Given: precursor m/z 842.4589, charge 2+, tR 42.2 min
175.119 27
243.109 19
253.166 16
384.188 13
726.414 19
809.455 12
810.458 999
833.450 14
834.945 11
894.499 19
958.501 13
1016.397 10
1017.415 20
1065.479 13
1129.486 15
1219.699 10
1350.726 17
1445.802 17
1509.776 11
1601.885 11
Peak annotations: 175.119 y1; 253.166 b2-NH3; 384.188 y3-NH3; 726.414 b6; 809.455 b7-CH4SO; 810.458 precursor-CH4SO(2+); 833.450 precursor-H2O(2+); 894.499 y8-CH4SO; 958.501 y8; 1219.699 b11-CH4SO; 1350.726 y12-CH4SO; 1445.802 b13-CH4SO; 1509.776 b13
Rank 1: LREVVEM(+15.99)PLLSPER
Probability: 0.60
Other possibilities: none
Neutral mass: 1682.903 Da

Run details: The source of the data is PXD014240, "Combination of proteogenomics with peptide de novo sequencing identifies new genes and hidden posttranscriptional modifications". The sample comes from Sordaria macrospora. Recorded for this sample: strain: R19027 (wild type); genotype: wild type; genome: PRJNA391581; material: mycelium; time: 7 days; medium: BMM liquid medium; method: trypsin digestion, pH 8. Enzymatic digestion was performed using trypsin.